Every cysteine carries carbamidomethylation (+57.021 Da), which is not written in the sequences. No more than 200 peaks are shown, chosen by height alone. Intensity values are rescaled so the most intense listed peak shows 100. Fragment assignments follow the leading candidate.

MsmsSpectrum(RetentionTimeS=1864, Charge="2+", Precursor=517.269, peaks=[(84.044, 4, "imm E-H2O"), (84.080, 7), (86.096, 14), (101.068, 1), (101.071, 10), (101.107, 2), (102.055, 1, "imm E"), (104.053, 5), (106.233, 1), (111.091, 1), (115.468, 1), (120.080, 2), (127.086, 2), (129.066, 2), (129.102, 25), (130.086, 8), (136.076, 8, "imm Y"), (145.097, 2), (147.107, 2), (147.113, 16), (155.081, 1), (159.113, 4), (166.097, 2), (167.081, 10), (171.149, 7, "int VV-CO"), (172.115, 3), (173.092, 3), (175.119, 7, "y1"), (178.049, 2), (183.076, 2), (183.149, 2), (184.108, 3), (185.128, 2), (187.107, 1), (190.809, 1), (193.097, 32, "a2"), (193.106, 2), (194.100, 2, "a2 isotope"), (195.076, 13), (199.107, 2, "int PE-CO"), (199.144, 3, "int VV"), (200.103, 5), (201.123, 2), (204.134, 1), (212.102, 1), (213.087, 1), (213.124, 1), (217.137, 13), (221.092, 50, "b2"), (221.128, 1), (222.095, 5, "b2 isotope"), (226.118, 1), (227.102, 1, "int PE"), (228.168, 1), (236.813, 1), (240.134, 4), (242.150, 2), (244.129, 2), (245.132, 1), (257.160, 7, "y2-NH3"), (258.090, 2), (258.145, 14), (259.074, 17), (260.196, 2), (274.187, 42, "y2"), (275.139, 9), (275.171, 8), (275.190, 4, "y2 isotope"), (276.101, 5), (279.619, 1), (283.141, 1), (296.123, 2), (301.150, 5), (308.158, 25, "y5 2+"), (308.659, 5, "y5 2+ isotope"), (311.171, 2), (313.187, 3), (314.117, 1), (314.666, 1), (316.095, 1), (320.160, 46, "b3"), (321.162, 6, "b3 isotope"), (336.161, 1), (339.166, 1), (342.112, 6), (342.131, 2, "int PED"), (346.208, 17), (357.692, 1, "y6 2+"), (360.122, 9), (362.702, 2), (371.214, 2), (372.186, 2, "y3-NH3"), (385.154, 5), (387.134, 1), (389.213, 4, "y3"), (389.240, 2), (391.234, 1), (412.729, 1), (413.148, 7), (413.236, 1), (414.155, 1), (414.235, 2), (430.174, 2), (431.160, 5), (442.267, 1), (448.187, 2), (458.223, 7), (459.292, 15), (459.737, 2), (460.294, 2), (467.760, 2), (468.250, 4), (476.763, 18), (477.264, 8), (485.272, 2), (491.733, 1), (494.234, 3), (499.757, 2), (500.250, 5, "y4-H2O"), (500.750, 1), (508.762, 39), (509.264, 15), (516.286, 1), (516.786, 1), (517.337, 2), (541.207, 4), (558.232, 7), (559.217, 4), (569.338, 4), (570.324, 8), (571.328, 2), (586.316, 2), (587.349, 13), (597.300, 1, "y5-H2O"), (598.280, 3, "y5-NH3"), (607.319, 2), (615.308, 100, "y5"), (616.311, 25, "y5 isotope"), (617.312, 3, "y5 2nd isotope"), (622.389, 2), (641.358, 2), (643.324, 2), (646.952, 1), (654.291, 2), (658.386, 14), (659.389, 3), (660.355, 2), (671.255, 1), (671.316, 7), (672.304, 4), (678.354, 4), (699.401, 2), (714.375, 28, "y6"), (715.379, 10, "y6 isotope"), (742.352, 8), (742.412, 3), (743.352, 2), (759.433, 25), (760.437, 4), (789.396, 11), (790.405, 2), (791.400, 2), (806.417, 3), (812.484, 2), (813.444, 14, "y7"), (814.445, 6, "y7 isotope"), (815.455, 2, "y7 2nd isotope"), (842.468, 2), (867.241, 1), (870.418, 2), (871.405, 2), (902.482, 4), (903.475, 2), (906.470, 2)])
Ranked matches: {"GYVVPEDVR": "99%"}
Modifications: none | Formula: C46H72N12O15 | Calculated monoisotopic mass: 1032.5240 Da | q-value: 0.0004 | Measured neutral mass: 1032.523 Da

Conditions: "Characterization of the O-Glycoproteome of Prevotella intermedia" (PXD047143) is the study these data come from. Organism(s): Prevotella intermedia ATCC 25611 = DSM 20706. Sample conditions: strain: ATCC 25611. The proteins underwent trypsin digestion. Data acquired on Orbitrap Fusion Lumos.